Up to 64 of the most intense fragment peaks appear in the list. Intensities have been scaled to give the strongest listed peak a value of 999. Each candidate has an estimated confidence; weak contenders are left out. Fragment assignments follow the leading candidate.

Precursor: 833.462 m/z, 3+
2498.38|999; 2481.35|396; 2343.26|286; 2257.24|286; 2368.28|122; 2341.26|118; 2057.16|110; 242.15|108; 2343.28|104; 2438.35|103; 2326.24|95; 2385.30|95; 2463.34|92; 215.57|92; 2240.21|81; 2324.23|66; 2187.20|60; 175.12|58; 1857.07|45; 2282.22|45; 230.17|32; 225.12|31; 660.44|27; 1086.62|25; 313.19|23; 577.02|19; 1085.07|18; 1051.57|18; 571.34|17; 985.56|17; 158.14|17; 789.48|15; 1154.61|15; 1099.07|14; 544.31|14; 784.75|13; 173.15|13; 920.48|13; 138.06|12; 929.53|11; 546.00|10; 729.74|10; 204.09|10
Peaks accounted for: 175.12 -> y1 | 660.44 -> y3 | 789.48 -> y4 | 1086.62 -> y7 | 1857.07 -> y11 | 2057.16 -> y13 | 2257.24 -> y15 | 2385.30 -> y16 | 242.15 -> b2 | 313.19 -> b3 | 2240.21 -> y15-NH3 | 2368.28 -> y16-NH3 | 225.12 -> b2-NH3 | 2498.38 -> precursor | 230.17 -> intact tag
Rank 1: LQAEAEEQK[TMT6plex]RPAEEQK[TMT6plex]R
P(correct): 99%
Mods: a TMT 6/10/11-plex tag on K9 and a TMT 6/10/11-plex tag on K16; Explained intensity: 55%; Bond coverage: 9 of 16; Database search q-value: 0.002; Taxon: Homo sapiens; Residues the ladder does not order: A5-E6, E7-R10, P11-E13, Q15-K16

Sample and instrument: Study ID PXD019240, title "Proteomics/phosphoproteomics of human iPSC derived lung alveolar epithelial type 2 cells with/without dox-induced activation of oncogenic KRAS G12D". The specimen is from Homo sapiens. The sample: strain: iPSC line with NKX2-1 GFP and SFTPC tdTomato reporters; material: iPSC-derived alveolar epithelial type 2 cells; genotype: doxycycline-inducible KRAS G12D in AAVS1; extract: whole proteome; tmt mix: doxycycline vs vehicle. Proteins were subjected to digestion with trypsin. Spectra from Q Exactive HF-X. Charge deconvolution was applied to those fragments whose charge was readable.